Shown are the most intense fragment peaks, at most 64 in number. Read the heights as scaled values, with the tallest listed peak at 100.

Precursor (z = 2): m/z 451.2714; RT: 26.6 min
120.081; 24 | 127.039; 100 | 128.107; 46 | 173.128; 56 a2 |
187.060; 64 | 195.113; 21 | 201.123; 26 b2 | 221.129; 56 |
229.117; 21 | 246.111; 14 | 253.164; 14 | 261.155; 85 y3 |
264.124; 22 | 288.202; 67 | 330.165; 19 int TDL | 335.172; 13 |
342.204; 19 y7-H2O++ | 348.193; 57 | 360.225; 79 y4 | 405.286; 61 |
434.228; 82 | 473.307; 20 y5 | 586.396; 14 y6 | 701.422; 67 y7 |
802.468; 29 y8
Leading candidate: VTDLLVGGK
Probability: 99%
Mods: none; Molecular formula: C40H72N10O13; Intensity explained: 38%; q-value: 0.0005

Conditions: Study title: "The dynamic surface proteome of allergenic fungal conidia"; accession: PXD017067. The study profiles surface-exposed and secreted proteins of allergenic fungal conidia by trypsin shaving, comparing the Aspergillus fumigatus surface proteome across growth temperatures and germination stages, and extends the comparison to Alternaria alternata, Penicillium rubens and Cladosporium herbarum. Experimental condition: material: resting conidia. Proteins were cut into peptides with trypsin. Mass spectrometer: Q Exactive.